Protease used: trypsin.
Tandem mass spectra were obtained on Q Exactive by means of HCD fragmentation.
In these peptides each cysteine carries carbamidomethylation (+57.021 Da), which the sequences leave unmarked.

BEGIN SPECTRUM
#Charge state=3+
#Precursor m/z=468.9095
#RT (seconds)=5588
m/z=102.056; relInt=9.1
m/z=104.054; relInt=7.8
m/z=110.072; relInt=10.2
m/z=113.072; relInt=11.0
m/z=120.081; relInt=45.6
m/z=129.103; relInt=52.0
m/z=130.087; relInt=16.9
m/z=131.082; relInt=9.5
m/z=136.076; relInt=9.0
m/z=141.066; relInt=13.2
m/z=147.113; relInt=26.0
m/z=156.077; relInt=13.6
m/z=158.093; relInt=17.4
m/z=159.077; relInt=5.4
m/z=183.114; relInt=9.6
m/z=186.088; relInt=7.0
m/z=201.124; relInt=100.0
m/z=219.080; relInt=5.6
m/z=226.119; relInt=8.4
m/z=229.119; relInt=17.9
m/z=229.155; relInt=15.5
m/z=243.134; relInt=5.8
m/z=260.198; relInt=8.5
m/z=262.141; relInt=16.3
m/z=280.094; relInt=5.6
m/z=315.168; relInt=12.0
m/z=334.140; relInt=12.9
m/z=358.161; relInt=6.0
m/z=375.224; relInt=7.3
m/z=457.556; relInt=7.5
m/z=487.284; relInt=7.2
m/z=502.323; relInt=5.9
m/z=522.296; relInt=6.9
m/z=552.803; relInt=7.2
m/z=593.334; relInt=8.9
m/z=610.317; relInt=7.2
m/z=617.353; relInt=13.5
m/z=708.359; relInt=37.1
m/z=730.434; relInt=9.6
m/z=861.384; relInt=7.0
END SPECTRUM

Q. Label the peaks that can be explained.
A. y_1-H2O at 129.103; y_1 at 147.113; a_2 at 158.093; y_1-NH3 at 130.087; y_5 at 617.353; y_6 at 730.434; imm. E at 102.056; y_2 at 260.198; imm. M at 104.054; y_10 2+ at 610.317; y_8 2+ at 487.284; y_9 2+ at 552.803; b_2 at 186.088; internal IDE at 358.161; y_4 at 502.323

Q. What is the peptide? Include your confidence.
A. NADMDKIDELLK
Certainty: very high, 99%
Runners-up: none in contention

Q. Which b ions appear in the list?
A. b2.

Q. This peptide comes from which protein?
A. Myotrophin (NEMVEDRAFT_v1g241764, A7RZH7), residues 11 to 22.